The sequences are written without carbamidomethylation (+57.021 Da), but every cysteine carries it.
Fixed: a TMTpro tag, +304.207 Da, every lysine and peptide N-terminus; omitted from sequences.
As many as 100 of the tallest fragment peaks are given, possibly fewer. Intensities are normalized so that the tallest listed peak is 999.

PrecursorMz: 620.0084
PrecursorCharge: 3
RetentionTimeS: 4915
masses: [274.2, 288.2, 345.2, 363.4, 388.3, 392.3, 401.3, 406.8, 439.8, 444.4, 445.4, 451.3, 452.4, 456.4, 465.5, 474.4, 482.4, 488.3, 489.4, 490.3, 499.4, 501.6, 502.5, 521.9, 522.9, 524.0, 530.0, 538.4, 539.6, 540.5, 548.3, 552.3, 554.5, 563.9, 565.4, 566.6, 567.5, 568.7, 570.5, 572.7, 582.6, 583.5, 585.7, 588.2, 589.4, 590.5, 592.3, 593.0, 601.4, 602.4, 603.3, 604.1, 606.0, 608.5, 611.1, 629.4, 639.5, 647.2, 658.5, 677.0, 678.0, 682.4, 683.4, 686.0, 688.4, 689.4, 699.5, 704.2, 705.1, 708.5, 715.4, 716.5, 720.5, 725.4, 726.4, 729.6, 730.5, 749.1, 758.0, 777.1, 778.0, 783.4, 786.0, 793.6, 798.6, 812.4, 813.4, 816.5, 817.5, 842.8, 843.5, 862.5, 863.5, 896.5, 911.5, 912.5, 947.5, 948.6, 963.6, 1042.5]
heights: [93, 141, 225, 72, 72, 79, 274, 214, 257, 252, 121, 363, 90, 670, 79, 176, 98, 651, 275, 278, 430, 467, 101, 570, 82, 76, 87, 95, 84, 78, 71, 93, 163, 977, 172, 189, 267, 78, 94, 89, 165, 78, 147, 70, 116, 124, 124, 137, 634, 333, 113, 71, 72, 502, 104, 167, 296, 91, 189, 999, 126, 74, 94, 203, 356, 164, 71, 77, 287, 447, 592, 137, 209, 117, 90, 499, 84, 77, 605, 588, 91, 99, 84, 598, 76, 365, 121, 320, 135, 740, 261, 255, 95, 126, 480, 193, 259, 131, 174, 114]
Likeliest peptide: YSQEVMQSLSILR
Estimated confidence: 90%
Elemental formula: C75[13C]7H137N19[15N]2O25S | Matched intensity: 41% | Bond coverage: 10 of 12 | Organism: Homo sapiens | Residues whose order the peaks leave open: Y1-Q3
Fragment matches:
677.0 → b9-H2O^2
842.8 → b12^2
488.3 → y4
601.4 → y5
777.1 → b11-H2O^2
521.9 → b6^2
729.6 → b10^2
911.5 → b5
812.4 → b4
688.4 → y6
602.4 → y5 M+1
816.5 → y7
489.4 → y4 M+1
401.3 → y3
947.5 → y8
686.0 → b9^2
912.5 → b5 M+1
474.4 → y8^2
629.4 → b8^2
689.4 → y6 M+1
585.7 → b7^2
288.2 → y2
817.5 → y7 M+1
948.6 → y8 M+1
813.4 → b4 M+1
1042.5 → b6
683.4 → b3
786.0 → b11^2
465.5 → y8-H2O^2
798.6 → y7-H2O
588.2 → y10^2

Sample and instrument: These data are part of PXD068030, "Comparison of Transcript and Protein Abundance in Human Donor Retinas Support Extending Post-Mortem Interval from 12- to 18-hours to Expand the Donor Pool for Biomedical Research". Source species: Homo sapiens. The sample: material: retina (macular punch inferior to fovea); mixed in multiplex: post-mortem interval 12 h and 18 h, 7 donors; fraction: high pH fraction 30% acetonitrile. Peptides were generated by digestion with trypsin. Acquisition details: instrument Orbitrap Eclipse, fragmentation CID. Expect fragment mass errors of up to 0.5 m/z.